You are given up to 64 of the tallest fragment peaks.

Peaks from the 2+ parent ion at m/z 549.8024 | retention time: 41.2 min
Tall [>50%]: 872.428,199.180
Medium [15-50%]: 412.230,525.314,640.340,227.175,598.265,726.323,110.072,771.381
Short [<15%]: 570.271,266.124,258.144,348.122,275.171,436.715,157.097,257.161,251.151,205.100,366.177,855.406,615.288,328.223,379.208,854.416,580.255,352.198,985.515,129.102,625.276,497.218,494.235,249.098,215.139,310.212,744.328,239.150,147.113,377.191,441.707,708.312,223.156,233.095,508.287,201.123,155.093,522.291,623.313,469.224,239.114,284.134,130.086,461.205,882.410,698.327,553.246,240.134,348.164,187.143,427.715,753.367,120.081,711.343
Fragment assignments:
147.113 → y1 +K
275.171 → y2 +Q
412.230 → y3 +H
525.314 → y4 +L
640.340 → y5 +D
771.381 → y6 +M
872.428 → y7 +T
436.715 → y7++
985.515 → y8 +I
227.175 → b2 +II
328.223 → b3 +T
129.102 → y1-H2O
130.086 → y1-NH3
257.161 → y2-H2O
258.144 → y2-NH3
508.287 → y4-NH3
623.313 → y5-NH3
753.367 → y6-H2O
377.191 → y6-H2O++
854.416 → y7-H2O
855.406 → y7-NH3
427.715 → y7-H2O++
310.212 → b3-H2O
199.180 → a2
187.143 → int IT-CO
205.100 → int TM-CO
215.139 → int IT
223.156 → int LH-CO
233.095 → int TM
251.151 → int LH
266.124 → int HQ
348.122 → int TMD
366.177 → int DLH
379.208 → int LHQ
461.205 → int ITMD
494.235 → int DLHQ
497.218 → int MDLH
110.072 → imm H
Putative IDs:
- IITMDLHQK, 0.50
- LITMDLHQK, 0.50
Leucine and isoleucine cannot be told apart here.
Measured neutral mass: 1097.590 Da

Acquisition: organism=Homo sapiens. Ion dissociation was performed by HCD.